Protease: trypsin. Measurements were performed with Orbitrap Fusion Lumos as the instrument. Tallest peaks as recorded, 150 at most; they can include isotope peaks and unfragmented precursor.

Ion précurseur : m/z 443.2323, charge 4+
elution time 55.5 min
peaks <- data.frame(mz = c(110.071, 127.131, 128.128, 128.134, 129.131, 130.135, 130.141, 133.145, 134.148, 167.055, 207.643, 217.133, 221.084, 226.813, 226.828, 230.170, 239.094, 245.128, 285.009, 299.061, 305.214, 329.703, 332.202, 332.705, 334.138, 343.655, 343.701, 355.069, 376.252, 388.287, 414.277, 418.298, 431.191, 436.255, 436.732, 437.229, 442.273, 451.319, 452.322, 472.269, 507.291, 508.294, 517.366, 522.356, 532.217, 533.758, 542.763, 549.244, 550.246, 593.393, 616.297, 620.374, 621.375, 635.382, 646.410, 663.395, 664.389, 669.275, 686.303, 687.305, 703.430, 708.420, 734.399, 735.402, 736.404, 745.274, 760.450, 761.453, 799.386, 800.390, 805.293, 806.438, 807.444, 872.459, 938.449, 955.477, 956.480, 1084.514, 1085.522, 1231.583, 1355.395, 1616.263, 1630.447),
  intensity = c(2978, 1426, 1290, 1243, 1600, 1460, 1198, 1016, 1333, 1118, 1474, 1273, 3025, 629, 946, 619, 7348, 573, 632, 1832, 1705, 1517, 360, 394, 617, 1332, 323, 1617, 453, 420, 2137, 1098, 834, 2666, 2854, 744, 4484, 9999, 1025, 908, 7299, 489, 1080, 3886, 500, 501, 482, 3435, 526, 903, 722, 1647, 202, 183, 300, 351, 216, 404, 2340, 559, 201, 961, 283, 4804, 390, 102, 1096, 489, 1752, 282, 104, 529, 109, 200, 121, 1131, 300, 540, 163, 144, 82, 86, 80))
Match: [TMTpro]-HPFEGVLHNMER
Confidence in the match: secure, 99%
Molecular formula: C72[13C]7H121N21[15N]2O21S; Precursor error: -0.2 ppm; Backbone bonds with an ion: 7 of 11
Peaks accounted for: 110.071 = imm H | 127.131 = reporter | 128.128 = reporter | 128.134 = reporter | 129.131 = reporter | 130.135 = reporter | 130.141 = reporter | 133.145 = reporter | 134.148 = reporter | 305.214 = intact tag | 334.138 = internal FEG | 343.655 = y5^2 | 343.701 = b3^2 | 414.277 = a1 | 431.191 = internal PFEG | 436.732 = b5^2 | 532.217 = y4-NH3 | 533.758 = y9-H2O^2 | 542.763 = y9^2 | 549.244 = y4 | 550.246 = y4+i | 616.297 = y10^2 | 669.275 = y5-NH3 | 686.303 = y5 | 687.305 = y5+i | 799.386 = y6 | 800.390 = y6+i | 872.459 = b5 | 938.449 = y8-NH3 | 955.477 = y8 | 956.480 = y8+i | 1084.514 = y9 | 1085.522 = y9+i | 1231.583 = y10
Likely interfering peptide: [TMTpro]-MAIDAAK[TMTpro] (3+), giving 451.319 = y1 | 507.291 = b2 | 522.356 = y2 | 593.393 = y3 | 620.374 = b3 | 708.420 = y4 | 735.402 = b4 | 806.438 = b5